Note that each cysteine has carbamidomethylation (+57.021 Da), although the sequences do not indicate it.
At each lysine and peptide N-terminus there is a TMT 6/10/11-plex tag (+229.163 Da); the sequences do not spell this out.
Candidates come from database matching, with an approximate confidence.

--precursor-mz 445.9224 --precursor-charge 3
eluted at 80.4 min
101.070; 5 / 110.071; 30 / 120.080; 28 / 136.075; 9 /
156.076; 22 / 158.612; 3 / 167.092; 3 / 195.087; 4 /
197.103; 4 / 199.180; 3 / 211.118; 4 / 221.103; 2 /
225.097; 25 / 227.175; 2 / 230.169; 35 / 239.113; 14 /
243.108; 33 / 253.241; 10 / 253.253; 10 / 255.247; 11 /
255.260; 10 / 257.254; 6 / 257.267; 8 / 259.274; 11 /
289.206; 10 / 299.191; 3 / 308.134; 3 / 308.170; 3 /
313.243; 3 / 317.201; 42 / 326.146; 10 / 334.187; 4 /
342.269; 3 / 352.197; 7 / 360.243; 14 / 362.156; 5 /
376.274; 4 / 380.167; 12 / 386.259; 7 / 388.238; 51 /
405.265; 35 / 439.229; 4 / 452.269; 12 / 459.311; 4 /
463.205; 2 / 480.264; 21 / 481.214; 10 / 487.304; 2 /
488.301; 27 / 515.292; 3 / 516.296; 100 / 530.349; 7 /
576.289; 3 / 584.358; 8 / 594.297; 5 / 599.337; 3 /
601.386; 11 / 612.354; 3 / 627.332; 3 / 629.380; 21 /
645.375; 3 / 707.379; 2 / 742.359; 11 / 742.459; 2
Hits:
  SAQILLTHSH	0.99
PTMs: only the fixed ones
Formula: C56[13C]4H99N16[15N]O17
Calculated monoisotopic mass: 1334.7509 Da
Error: -4.2 ppm
Share of listed intensity explained: 68%
Protein match: Vitellogenin (MGAL_10B083961, A0A8B6F3S5)
Position in protein: 2512-2521
Protein's organism: Mytilus galloprovincialis
Peptide ends: one end was not made by the enzyme
Peak assignments:
101.070; 5 = immonium Q / 110.071; 30 = immonium H / 120.080; 28 = ? / 136.075; 9 = ? /
156.076; 22 = y1 / 158.612; 3 = ? / 167.092; 3 = ? / 195.087; 4 = ? /
197.103; 4 = ? / 199.180; 3 = int IL-CO / 211.118; 4 = int TH-CO / 221.103; 2 = int TH-H2O /
225.097; 25 = y2-H2O / 227.175; 2 = int IL / 230.169; 35 = cleaved tag / 239.113; 14 = int TH /
243.108; 33 = y2 / 253.241; 10 = ? / 253.253; 10 = ? / 255.247; 11 = ? /
255.260; 10 = ? / 257.254; 6 = ? / 257.267; 8 = ? / 259.274; 11 = ? /
289.206; 10 = a1 / 299.191; 3 = ? / 308.134; 3 = int THS-H2O / 308.170; 3 = ? /
313.243; 3 = ? / 317.201; 42 = b1 / 326.146; 10 = int THS / 334.187; 4 = int LTH-H2O /
342.269; 3 = ? / 352.197; 7 = int LTH / 360.243; 14 = a2 / 362.156; 5 = y3-H2O /
376.274; 4 = ? / 380.167; 12 = y3 / 386.259; 7 = ? / 388.238; 51 = b2 /
405.265; 35 = ? / 439.229; 4 = int LTHS / 452.269; 12 = ? / 459.311; 4 = ? /
463.205; 2 = y4-H2O / 480.264; 21 = ? / 481.214; 10 = y4 / 487.304; 2 = ? /
488.301; 27 = a3 / 515.292; 3 = ? / 516.296; 100 = b3 / 530.349; 7 = ? /
576.289; 3 = y5-H2O / 584.358; 8 = ? / 594.297; 5 = y5 / 599.337; 3 = ? /
601.386; 11 = a4 / 612.354; 3 = b4-NH3 / 627.332; 3 = ? / 629.380; 21 = b4 /
645.375; 3 = ? / 707.379; 2 = y6 / 742.359; 11 = ? / 742.459; 2 = b5

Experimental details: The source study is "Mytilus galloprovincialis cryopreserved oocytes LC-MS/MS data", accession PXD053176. The biological material was derived from Mytilus galloprovincialis. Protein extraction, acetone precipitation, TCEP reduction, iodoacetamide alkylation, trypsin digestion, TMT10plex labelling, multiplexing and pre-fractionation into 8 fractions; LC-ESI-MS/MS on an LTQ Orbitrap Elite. Recorded for this sample: material: oocytes; multiplexed conditions: seawater control, DMSO 1.5 M, ethylene glycol 1.5 M, each cryoprotectant with flash freezing or monitored slow freezing; fraction: 5. Enzyme used for proteolysis: trypsin. Data were collected on LTQ Orbitrap Elite.